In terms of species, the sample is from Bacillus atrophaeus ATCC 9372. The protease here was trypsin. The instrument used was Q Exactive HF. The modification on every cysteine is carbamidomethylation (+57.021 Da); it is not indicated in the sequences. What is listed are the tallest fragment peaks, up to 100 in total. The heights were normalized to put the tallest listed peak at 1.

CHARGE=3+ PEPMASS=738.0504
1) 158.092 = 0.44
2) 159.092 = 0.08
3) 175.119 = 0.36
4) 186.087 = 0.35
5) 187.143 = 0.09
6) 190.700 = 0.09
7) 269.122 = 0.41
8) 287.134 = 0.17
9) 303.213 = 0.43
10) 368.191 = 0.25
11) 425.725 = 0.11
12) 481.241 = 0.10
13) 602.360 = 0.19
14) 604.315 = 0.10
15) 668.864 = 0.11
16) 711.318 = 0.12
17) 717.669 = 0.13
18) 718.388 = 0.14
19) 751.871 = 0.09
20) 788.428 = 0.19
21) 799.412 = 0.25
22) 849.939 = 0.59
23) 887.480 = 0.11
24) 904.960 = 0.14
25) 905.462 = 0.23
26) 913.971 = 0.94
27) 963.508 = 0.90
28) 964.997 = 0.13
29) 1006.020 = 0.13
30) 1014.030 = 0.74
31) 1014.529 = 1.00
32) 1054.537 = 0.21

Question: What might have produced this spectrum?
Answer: NATVQTYVRYEVGEGIEKR
Match confidence: 99%
Lower-ranked matches: none found

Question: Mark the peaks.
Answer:
  158.092 a(2)
  175.119 y(1)
  186.087 b(2)
  269.122 b(3)-H2O
  287.134 b(3)
  303.213 y(2)
  368.191 b(4)-H2O
  602.360 y(5)
  788.428 y(7)
  799.412 y(13)++
  849.939 y(14)++
  904.960 y(15)-H2O++
  905.462 y(15)-NH3++
  913.971 y(15)++
  963.508 y(16)++
  1014.030 y(17)++
  1014.529 y(17)++ isotope

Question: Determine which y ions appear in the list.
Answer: y1, y2, y5, y7, y13, y14, y15, y16 and y17.

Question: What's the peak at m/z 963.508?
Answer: The peak at m/z 963.508 comes from y(16)++, that is, the last 16 residues (VQTYVRYEVGEGIEKR), charge 2+.